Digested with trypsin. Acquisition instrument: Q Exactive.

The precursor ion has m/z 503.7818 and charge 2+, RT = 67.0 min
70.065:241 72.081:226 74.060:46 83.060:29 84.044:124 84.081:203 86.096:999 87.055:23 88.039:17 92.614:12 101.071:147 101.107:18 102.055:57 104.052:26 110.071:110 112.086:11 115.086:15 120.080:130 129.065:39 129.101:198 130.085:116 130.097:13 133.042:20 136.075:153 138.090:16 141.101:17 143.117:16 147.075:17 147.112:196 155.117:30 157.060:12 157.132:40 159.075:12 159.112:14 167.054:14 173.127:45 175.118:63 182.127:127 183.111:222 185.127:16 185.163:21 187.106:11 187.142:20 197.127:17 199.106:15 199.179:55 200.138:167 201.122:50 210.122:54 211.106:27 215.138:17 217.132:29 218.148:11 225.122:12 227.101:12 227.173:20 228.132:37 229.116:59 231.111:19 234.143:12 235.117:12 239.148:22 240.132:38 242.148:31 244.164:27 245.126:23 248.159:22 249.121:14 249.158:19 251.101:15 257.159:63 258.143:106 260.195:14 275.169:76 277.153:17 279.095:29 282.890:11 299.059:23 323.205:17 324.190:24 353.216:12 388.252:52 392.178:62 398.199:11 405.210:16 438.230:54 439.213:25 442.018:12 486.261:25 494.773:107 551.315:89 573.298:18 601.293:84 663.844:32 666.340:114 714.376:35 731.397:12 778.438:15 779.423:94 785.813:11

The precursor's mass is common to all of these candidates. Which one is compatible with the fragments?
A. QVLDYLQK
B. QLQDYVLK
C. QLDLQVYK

Option A. The number of matched b and y ions is 7 for A, 3 for B and 2 for C.

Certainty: 99%
Annotation: 72.081 (V immonium), 84.044 (Q-NH3 immonium), 84.081 (K-NH3 immonium), 86.096 (L/I immonium), 88.039 (D immonium), 101.071 (a1+), 101.107 (K immonium), 129.101 (y1-H2O+), 130.085 (y1-NH3+), 136.075 (Y immonium), 147.112 (y1+), 200.138 (a2+), 201.122 (LD-CO internal), 210.122 (b2-H2O+), 211.106 (b2-NH3+), 228.132 (b2+), 229.116 (LD internal), 242.148 (LQ internal), 249.158 (YL-CO internal), 251.101 (DY-CO internal), 257.159 (y2-H2O+), 258.143 (y2-NH3+), 275.169 (y2+), 277.153 (YL internal), 279.095 (DY internal), 323.205 (b3-H2O+), 324.190 (b3-NH3+), 388.252 (y3+), 392.178 (LDY internal), 405.210 (YLQ internal), 438.230 (b4-H2O+), 439.213 (b4-NH3+), 494.773 (prec-H2O++), 551.315 (y4+), 601.293 (b5-H2O+), 666.340 (y5+), 714.376 (b6-H2O+), 779.423 (y6+)